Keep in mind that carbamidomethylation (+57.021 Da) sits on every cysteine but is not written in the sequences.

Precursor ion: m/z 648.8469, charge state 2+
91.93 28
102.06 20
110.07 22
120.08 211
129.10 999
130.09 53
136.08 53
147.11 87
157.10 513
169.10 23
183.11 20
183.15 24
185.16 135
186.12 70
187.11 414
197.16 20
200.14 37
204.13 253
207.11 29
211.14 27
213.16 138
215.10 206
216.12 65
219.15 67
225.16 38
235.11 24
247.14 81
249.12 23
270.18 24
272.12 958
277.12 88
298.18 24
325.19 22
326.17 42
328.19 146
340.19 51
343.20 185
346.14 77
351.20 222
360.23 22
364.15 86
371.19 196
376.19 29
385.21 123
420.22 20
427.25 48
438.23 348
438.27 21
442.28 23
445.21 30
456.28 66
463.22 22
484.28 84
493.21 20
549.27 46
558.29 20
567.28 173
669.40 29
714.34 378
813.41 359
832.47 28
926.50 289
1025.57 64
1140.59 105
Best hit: GVDVLVFESFGK - near certain
Mods: none; Formula: C61H93N13O18; Calculated monoisotopic mass: 1295.6762 Da; Precursor mass error: +2.4 ppm; Backbone bonds with an ion: 10 of 11; Source protein: phosphoserine transaminase (Cthe_0295, A3DC54); Position in protein: 88-99; Taxon: Acetivibrio thermocellus; Observed mass: 1295.679 Da
Marked peaks:
ion	m/z
a2	129.10
b3	272.12
b2	157.10
y2-NH3	187.11
y6	714.34
y7	813.41
y4	438.23
y8	926.50
y2	204.13
y3	351.20
imm F	120.08
internal VD	215.10
b4	371.19
a4	343.20
y5	567.28
internal DVL	328.19
internal VL	213.16
internal VL-CO	185.16
y10	1140.59
internal FE	277.12
y1	147.11
internal FES	364.15
b5	484.28
internal VF	247.14
internal FES-H2O	346.14
y2-H2O	186.12
internal VF-CO	219.15
a5	456.28
y9	1025.57
y1-NH3	130.09
internal VDVL	427.25
y5-H2O	549.27
internal SF-CO	207.11
internal VFE	376.19
internal SF	235.11
internal FE-CO	249.12
internal LVF	360.23
internal VFES	463.22
imm E	102.06
y4-H2O	420.22

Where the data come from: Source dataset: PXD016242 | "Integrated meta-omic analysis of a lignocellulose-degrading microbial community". The sample: organism: SEM1b microbial consortium (Ruminiclostridium thermocellum, Coprothermobacter proteolyticus, Methanothermobacter thermautotrophicus and others); material: cells from culture; medium: spruce cellulose medium; time: 13 h. Digestion enzyme: trypsin. For these measurements the instrument was Q Exactive and fragmentation was done by HCD.